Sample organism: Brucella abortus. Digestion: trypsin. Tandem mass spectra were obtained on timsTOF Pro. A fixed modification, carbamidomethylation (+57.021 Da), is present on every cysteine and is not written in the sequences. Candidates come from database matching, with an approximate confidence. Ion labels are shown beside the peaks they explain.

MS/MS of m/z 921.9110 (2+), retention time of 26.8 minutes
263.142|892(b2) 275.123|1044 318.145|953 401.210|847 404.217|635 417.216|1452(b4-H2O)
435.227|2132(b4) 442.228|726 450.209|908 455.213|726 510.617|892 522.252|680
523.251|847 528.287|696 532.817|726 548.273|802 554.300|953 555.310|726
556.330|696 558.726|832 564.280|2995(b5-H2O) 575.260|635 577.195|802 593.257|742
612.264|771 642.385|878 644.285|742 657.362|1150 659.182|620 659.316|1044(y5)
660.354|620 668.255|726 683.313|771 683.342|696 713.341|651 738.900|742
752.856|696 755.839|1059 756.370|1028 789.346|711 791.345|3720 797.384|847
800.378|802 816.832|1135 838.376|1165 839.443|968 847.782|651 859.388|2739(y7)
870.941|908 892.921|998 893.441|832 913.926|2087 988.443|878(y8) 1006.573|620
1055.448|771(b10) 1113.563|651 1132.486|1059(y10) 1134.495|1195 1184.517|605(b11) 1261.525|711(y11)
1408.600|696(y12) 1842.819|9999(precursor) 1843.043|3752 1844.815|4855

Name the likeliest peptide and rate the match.
YVATFEGSEAEM(ox)TYTK
How sure: confident